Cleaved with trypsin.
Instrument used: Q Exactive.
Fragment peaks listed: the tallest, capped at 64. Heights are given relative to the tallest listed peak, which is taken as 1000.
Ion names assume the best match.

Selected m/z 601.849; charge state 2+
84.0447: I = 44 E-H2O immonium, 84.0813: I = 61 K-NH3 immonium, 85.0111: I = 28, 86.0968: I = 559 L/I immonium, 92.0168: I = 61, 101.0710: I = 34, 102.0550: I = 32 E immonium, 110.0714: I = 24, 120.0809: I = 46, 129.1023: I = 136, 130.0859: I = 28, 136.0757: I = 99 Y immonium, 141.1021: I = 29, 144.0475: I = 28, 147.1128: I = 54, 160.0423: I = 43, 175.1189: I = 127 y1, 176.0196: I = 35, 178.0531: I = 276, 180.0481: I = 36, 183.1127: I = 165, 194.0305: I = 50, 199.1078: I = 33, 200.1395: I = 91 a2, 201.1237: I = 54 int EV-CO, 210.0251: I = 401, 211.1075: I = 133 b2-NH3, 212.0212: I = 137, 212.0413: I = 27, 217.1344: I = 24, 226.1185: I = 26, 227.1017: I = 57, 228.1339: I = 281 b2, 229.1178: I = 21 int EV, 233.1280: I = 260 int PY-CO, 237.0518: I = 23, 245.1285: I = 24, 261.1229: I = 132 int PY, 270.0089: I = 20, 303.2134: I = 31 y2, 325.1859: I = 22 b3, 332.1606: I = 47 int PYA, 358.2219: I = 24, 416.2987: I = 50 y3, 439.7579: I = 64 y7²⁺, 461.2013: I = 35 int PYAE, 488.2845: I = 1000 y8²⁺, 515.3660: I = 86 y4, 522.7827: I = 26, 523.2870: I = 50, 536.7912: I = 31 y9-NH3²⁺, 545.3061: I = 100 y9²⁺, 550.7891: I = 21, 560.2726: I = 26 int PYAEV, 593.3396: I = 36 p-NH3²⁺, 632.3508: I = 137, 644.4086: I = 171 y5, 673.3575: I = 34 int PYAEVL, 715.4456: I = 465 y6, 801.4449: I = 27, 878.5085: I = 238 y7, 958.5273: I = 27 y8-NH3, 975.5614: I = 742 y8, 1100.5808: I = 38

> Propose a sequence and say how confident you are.
1) LNPYAEVLKR (high, 99%)

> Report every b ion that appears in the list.
b2 and b3.

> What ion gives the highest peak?
m/z 488.2845 represents y8²⁺, namely the last 8 residues (PYAEVLKR), charge 2+.